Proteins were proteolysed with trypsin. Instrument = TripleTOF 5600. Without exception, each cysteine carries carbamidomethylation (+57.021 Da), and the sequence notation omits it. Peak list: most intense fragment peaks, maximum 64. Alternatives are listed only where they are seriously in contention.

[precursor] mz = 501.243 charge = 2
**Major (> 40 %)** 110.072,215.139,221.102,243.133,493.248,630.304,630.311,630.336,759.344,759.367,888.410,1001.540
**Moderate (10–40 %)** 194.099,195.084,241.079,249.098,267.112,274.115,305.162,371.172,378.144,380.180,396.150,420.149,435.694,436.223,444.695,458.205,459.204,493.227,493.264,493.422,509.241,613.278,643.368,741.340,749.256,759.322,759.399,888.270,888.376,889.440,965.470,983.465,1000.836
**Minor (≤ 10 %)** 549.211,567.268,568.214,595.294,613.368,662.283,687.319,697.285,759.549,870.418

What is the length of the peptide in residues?
Residue count: 8.

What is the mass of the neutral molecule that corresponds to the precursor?
Mass (neutral) 1000.471 Da, computed as (m/z − 1.00728) × 2.

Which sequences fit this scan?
{"IEEHGNFR": "99%"}

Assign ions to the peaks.
436.223: y(3)
493.248: y(4)
630.311: y(5)
759.344: y(6)
380.180: y(6)^2
888.410: y(7)
444.695: y(7)^2
243.133: b(2)
509.241: b(4)
305.162: y(2)-NH3
613.278: y(5)-NH3
741.340: y(6)-H2O
371.172: y(6)-H2O^2
435.694: y(7)-H2O^2
662.283: b(6)-H2O
215.139: a(2)
396.150: EEH internal
110.072: immonium H

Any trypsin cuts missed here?
Missed sites: 0.